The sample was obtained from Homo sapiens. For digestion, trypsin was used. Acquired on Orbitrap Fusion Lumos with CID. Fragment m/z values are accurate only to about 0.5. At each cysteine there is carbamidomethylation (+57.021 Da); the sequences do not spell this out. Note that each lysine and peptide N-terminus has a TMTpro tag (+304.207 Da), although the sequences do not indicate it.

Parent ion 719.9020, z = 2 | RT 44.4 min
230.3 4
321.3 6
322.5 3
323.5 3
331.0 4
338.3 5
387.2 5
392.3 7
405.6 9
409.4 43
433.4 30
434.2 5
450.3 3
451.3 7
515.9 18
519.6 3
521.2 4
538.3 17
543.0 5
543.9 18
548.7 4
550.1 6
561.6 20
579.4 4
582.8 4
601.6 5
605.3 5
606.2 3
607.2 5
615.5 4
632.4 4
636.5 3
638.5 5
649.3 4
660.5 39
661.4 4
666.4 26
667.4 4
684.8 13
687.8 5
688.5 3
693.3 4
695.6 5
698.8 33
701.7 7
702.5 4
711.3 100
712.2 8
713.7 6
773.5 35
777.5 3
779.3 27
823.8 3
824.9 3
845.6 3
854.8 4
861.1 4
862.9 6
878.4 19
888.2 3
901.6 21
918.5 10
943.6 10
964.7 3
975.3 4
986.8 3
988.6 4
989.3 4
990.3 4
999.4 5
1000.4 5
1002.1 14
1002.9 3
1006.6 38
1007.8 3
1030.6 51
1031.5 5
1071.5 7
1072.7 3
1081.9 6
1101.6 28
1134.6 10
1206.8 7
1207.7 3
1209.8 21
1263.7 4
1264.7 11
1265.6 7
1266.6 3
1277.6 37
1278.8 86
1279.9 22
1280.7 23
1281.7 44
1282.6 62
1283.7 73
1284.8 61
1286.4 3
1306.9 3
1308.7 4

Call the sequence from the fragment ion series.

The precursor m/z of 719.9020 at charge 2+ translates to a neutral mass of 1437.789 Da.

For the y series, read from the C-terminus and start from water plus a proton (19.018):
y2 338.3: +319.3 = perhaps R + Y (order unknown)
y3 409.4: +71.1 = A
y4 538.3: +128.9 = E
y5 666.4: +128.1 = Q
y6 779.3: +112.9 = L/I
y7 878.4: +99.1 = V
y8 1006.6: +128.2 = Q
Final y -> MH+: 432.2 = Q with the terminal +304.21

b ladder, read from the N-terminal end, beginning with a proton (1.007):
b1 433.4: +432.4 = Q with the terminal +304.21
b2 561.6: +128.2 = Q
b3 660.5: +98.9 = V
b4 773.5: +113.0 = L/I
b5 901.6: +128.1 = Q
b6 1030.6: +129.0 = E
b7 1101.6: +71.0 = A
b8 1264.7: +163.1 = Y
What remains between the final b ion and the whole peptide (MH+, less water)? 156.1 = R

Result: QQVLQEAYR, 1437.790 Da (calculated). The mass differences alone cannot distinguish L from I.

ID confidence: 99%
Marked peaks:
mz,ion
338.3,y2
409.4,y3
538.3,y4
666.4,y5
779.3,y6
878.4,y7
1006.6,y8
433.4,b1
561.6,b2
660.5,b3
773.5,b4
901.6,b5
1030.6,b6
1101.6,b7
1264.7,b8
321.3,y2-NH3
392.3,y3-NH3
521.2,y4-NH3
649.3,y5-NH3
988.6,y8-H2O
405.6,a1
632.4,a3
711.3,precursor-H2O(2+)
434.2,b1 M+1
661.4,b3 M+1
667.4,y5 M+1
1031.5,b6 M+1
1265.6,b8 M+1